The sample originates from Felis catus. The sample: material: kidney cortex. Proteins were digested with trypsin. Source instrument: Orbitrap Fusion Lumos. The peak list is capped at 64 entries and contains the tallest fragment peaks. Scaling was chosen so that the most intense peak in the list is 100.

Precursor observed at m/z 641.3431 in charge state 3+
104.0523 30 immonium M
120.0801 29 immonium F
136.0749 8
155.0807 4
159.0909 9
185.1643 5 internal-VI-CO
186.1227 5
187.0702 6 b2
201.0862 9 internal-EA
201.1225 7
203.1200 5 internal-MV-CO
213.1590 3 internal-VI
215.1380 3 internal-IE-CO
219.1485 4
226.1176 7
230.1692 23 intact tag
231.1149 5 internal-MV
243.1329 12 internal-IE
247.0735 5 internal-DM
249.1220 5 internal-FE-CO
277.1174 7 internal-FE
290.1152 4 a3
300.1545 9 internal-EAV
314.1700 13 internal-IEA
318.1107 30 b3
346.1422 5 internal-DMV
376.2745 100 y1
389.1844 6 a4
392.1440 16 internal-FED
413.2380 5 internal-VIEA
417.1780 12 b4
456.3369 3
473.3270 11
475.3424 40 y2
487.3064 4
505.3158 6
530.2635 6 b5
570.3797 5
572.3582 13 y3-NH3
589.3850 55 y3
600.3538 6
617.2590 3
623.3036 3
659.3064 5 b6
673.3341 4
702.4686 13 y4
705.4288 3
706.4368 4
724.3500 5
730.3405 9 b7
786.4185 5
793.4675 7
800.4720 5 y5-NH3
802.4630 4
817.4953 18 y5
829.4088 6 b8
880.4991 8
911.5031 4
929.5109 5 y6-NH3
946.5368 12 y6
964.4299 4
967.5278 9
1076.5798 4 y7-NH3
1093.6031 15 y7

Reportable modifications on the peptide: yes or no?
Yes, specifically a TMT 6/10/11-plex tag on K15.

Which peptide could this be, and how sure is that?
ADMVIEAVFEDLNVK[TMT6plex]
Assignment confidence: firm, 99%
Close rivals: none

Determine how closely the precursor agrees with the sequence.
A theoretical m/z of 641.3429 puts the error at +0.3 ppm.

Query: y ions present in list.
y1, y2, y3, y4, y5, y6 and y7.